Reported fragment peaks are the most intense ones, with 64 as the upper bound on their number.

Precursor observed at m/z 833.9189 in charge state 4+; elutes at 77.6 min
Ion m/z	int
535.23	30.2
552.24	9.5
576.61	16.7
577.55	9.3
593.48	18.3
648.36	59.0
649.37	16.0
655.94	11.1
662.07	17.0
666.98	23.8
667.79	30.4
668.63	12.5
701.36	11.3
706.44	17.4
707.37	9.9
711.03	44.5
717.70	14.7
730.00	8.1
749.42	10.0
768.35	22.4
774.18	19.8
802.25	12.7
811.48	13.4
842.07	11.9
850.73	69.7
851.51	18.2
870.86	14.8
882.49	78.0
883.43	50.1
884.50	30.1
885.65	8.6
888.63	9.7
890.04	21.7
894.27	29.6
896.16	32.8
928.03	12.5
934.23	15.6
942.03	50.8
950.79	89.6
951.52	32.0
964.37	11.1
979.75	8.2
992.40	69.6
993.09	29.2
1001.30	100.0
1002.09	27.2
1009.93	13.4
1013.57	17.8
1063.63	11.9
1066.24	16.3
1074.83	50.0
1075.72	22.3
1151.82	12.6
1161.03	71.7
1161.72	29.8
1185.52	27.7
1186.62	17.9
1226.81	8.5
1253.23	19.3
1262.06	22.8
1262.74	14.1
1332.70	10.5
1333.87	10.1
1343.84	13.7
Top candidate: RYLSSVPSNFIGHLQSLTFN[Deamidated]GMAYIDLC[Carbamidomethyl]K [90%]
Formula: C150H230N38O44S2
Mass error: +2.9 ppm
Intensity explained: 55%
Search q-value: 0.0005
Residues the ladder does not order: R1-V6, P7-H13, L14-Q15, N20-G21, D26-K29
Annotation:
- 535.23: y4+
- 648.36: y5+
- 811.48: y6+
- 882.49: y7+
- 1013.57: y8+
- 1185.52: y10+
- 593.48: y10++
- 1332.70: y11+
- 666.98: y11++
- 706.44: b6+
- 730.00: b13++
- 850.73: b15++
- 894.27: b16++
- 950.79: b17++
- 1001.30: b18++
- 667.79: b18+++
- 1074.83: b19++
- 1161.03: b21++
- 896.16: b24+++
- 774.18: b21+++ or y13++
- 1151.82: b21-H2O++ or b10+
- 649.37: y5+ 13C
- 707.37: b6+ 13C
- 883.43: y7+ 13C
- 1186.62: y10+ 13C
- 1333.87: y11+ 13C

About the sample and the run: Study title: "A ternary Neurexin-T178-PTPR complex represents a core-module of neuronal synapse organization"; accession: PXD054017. Species listed for the study: Mus musculus and Rattus norvegicus. Sample details: material: brain membrane fraction; treatment: affinity purification with anti-NRX1-3; method: Orbitrap Elite, CID top10. The proteins were cleaved with trypsin. The technique used to fragment the peptides was CID. Fragments were measured at unit resolution, so match them within 0.5 m/z.